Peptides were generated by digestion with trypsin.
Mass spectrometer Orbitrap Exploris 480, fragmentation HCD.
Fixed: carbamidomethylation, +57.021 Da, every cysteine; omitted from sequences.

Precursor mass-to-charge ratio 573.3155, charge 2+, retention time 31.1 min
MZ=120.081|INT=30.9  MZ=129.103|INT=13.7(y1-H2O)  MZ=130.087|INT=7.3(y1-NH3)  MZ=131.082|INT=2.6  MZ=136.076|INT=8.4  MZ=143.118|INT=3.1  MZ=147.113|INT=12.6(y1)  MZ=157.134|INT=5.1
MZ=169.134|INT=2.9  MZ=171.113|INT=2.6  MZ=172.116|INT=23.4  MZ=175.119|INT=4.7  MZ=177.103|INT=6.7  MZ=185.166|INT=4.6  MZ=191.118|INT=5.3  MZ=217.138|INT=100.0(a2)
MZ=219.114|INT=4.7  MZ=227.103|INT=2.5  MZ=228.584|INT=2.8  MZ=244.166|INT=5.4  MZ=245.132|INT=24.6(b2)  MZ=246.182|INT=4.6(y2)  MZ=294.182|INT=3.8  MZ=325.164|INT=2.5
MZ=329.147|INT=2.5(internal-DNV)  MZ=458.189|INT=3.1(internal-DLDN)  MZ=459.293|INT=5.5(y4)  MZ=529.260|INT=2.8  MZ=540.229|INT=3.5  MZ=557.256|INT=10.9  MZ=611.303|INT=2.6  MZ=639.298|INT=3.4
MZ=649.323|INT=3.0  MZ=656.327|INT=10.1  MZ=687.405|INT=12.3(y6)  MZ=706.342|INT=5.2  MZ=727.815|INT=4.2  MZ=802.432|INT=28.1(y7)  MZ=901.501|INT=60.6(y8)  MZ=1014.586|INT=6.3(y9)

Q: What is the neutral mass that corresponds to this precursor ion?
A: Mass (neutral) 1144.616 Da, computed as (m/z − 1.00728) × 2.

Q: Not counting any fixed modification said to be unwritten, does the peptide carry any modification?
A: No, nothing to report.

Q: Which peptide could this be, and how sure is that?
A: MIVDLDNVVK, probability 99%

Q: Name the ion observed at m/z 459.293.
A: The signal at m/z 459.293 is annotated y4: the last 4 residues (NVVK), charge 1+.

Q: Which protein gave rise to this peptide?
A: MICOS complex subunit MIC60 (IMMT, Q16891), residues 334 to 343.

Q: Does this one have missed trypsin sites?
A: Missed cleavages: none.